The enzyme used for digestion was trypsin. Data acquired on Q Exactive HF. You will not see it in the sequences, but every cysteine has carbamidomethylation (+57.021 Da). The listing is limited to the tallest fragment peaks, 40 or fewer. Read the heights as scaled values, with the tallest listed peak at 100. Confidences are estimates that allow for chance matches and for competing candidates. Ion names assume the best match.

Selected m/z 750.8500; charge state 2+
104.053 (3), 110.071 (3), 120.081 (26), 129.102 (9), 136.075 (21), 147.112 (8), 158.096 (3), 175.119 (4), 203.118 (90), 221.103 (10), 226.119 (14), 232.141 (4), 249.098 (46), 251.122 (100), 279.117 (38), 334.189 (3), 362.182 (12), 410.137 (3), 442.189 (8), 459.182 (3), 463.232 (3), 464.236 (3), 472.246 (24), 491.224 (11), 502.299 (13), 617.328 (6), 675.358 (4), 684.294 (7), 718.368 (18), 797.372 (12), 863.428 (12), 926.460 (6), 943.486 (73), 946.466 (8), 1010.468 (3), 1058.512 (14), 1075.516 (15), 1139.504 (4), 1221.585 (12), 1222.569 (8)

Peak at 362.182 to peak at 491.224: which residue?
The spacing of 129.042 matches glutamate (E), whose residue mass is 129.043.

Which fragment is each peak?
y(1) = 175.119; y(2) = 232.141; y(6) = 675.358; y(8) = 863.428; y(9) = 1010.468; y(10) = 1139.504; b(2) = 249.098; b(3) = 362.182; b(4) = 491.224; y(10)-CH4SO = 1075.516; a(2) = 221.103; a(3) = 334.189; a(4) = 463.232; immonium M = 104.053; immonium H = 110.071

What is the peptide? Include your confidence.
[-17.0265]-QHIEM[+15.9949]STTGWVGR
Estimated confidence: 95%
Probable second peptide in the scan: FMYDPQTDQNIK/2 at m/z 750.35, with y(1) = 147.112; b(2) = 279.117; y(4) = 502.299; y(5) = 617.328; y(6) = 718.368; y(8) = 943.486; y(9) = 1058.512